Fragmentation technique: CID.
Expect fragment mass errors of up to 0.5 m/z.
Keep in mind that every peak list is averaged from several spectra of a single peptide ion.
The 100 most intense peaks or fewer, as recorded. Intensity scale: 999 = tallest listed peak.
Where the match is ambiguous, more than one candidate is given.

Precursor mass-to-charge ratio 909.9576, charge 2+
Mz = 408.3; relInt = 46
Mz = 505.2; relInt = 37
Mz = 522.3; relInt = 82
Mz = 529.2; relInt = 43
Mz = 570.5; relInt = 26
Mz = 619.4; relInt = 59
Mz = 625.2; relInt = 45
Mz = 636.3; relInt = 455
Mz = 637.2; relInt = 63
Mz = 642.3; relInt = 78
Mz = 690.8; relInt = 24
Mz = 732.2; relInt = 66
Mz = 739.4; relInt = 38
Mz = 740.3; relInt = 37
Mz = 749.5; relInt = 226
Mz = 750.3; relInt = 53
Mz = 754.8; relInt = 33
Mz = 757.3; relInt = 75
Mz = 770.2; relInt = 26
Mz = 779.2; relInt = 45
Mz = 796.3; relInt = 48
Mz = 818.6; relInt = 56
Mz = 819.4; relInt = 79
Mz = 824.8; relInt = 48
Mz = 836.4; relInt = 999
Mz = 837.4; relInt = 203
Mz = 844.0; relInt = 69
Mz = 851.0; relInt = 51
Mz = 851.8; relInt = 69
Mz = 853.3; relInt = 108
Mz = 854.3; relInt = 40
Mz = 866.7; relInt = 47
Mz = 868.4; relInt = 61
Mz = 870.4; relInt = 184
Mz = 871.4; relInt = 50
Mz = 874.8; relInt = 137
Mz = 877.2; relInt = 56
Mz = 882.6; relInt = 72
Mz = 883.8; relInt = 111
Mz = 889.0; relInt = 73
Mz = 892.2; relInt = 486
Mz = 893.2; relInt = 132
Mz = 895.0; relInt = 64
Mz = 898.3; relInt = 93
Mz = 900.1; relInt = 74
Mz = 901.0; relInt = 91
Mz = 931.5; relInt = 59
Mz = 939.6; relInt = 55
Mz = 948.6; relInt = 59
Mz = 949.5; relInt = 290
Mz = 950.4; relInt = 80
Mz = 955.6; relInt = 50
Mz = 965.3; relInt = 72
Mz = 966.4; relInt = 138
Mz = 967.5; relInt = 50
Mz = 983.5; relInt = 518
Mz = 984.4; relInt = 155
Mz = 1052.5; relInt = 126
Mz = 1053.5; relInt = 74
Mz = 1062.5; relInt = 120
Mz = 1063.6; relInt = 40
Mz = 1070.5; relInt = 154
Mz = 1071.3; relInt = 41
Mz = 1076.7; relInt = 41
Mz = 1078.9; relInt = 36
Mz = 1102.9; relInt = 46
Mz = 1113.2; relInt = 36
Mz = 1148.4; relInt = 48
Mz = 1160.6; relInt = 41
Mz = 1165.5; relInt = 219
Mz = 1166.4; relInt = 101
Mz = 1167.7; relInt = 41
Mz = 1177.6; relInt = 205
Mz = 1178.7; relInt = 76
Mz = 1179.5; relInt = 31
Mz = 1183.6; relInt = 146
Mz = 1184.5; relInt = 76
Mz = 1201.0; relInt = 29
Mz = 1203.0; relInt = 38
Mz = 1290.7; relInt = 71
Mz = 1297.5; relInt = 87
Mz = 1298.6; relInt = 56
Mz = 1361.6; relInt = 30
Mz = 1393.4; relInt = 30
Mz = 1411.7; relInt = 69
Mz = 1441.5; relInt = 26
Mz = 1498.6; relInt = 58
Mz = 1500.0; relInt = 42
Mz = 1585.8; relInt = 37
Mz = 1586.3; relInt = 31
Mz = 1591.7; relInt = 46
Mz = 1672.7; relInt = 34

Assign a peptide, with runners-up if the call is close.
NIDDALDLLSLNNSSSK, probability 0.99

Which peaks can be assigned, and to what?
y(4)+ 408.3 | y(5)-NH3+ 505.2 | y(5)+ 522.3 | b(5)+ 529.2 | b(6)-NH3+ 625.2 | y(6)+ 636.3 | y(6)+ M+1 637.2 | b(6)+ 642.3 | y(7)+ 749.5 | b(7)+ 757.3 | y(8)-NH3+ 819.4 | y(8)+ 836.4 | y(8)+ M+1 837.4 | b(8)-NH3+ or y(16)++ 853.3 | b(8)+ 870.4 | b(8)+ M+1 871.4 | p-H2O++ 901.0 | y(9)-H2O+ 931.5 | y(9)+ 949.5 | y(9)+ M+1 950.4 | b(9)-NH3+ 966.4 | b(9)-NH3+ M+1 967.5 | b(9)+ 983.5 | b(9)+ M+1 984.4 | b(10)-H2O+ 1052.5 | y(10)+ 1062.5 | y(10)+ M+1 1063.6 | b(10)+ 1070.5 | b(10)+ M+1 1071.3 | y(11)-NH3+ 1160.6 | b(11)-H2O+ 1165.5 | b(11)-H2O+ M+1 1166.4 | y(11)+ 1177.6 | y(11)+ M+1 1178.7 | b(11)+ 1183.6 | b(11)+ M+1 1184.5 | y(12)+ 1290.7 | b(13)+ 1411.7 | b(15)+ 1585.8 | y(15)+ 1591.7 | b(16)+ 1672.7

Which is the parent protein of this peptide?
Coiled-coil domain-containing protein 124 homolog (SPBC29A10.12, O94389), residues 106 to 122.

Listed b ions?
b5, b6, b7, b8, b9, b10, b11, b13, b15 and b16.